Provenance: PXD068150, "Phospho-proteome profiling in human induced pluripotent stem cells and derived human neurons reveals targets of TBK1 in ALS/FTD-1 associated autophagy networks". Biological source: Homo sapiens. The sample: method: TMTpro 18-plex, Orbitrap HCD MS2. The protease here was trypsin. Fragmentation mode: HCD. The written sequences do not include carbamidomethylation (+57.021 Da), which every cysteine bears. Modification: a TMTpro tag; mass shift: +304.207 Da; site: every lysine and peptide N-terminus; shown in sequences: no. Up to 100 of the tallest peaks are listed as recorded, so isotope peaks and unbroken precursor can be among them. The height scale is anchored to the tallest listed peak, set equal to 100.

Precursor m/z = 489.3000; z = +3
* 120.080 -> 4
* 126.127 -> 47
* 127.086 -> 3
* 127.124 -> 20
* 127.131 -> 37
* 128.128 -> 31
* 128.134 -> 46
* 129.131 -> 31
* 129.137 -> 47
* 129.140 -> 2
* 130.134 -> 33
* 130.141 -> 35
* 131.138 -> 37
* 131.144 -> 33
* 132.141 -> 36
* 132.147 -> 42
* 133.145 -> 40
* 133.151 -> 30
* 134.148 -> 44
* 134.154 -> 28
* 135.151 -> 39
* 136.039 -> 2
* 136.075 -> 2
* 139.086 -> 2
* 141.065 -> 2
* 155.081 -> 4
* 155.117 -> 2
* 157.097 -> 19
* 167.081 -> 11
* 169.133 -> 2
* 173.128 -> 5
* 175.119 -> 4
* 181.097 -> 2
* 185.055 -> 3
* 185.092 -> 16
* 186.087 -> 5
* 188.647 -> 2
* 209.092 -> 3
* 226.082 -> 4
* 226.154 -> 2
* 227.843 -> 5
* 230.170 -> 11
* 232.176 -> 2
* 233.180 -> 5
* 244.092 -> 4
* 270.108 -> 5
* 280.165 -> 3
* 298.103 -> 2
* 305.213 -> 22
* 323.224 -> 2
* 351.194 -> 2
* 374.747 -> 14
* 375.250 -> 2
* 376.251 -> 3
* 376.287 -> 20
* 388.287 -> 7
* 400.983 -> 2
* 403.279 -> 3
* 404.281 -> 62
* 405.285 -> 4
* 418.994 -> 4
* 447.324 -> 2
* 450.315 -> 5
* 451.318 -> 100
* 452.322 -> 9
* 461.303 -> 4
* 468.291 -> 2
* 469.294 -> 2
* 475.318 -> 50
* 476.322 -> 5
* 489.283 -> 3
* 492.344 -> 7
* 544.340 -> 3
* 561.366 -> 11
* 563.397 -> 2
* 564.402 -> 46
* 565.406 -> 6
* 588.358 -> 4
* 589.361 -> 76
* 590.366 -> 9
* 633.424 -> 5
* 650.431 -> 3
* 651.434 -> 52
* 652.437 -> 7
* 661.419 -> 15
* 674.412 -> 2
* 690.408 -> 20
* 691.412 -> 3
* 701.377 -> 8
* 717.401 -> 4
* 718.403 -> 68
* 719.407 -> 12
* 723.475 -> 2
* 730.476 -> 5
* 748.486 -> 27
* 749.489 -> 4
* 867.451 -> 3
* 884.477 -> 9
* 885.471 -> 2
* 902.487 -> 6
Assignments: y1 at 451.318 | b3 at 589.361 | b4 at 718.403 | b1 at 404.281 | y3 at 651.434 | b2 at 475.318 | reporter ion at 129.137 | reporter ion at 126.127 | reporter ion at 128.134 | y2 at 564.402 | reporter ion at 134.148 | reporter ion at 132.147 | reporter ion at 133.145 | reporter ion at 135.151 | reporter ion at 131.138 | reporter ion at 127.131 | reporter ion at 132.141 | reporter ion at 130.141 | reporter ion at 131.144 | reporter ion at 130.134 | reporter ion at 128.128 | reporter ion at 129.131 | reporter ion at 133.151 | reporter ion at 134.154 | y4 at 748.486 | intact tag at 305.213 | a4 at 690.408 | reporter ion at 127.124 | a1 at 376.287 | int. PS-CO at 157.097 | int. PS at 185.092 | y4²⁺ at 374.747 | b4 isotope at 719.407 | int. PS-H2O at 167.081 | a3 at 561.366 | y1 isotope at 452.322 | b6-H2O at 884.477 | b3 isotope at 590.366 | b4-NH3 at 701.377 | y3 isotope at 652.437 | y2 isotope at 565.406 | b6 at 902.487 | y3-H2O at 633.424 | y4-H2O at 730.476 | int. AN at 186.087 | b2 isotope at 476.322 | int. NE-H2O at 226.082 | b1 isotope at 405.285 | y4 isotope at 749.489 | int. NE at 244.092 | a4 isotope at 691.412 | y4²⁺ isotope at 375.250 | a2 at 447.324 | reporter ion at 129.140
Possible peptides:
* VANEPSLK [secure]
Elemental formula: C53[13C]14H114N12[15N]4O19; Calculated mass: 1464.8797 Da; Precursor error: -1.1 ppm; Bond coverage: 7 of 7; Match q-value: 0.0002; Observed mass: 1464.878 Da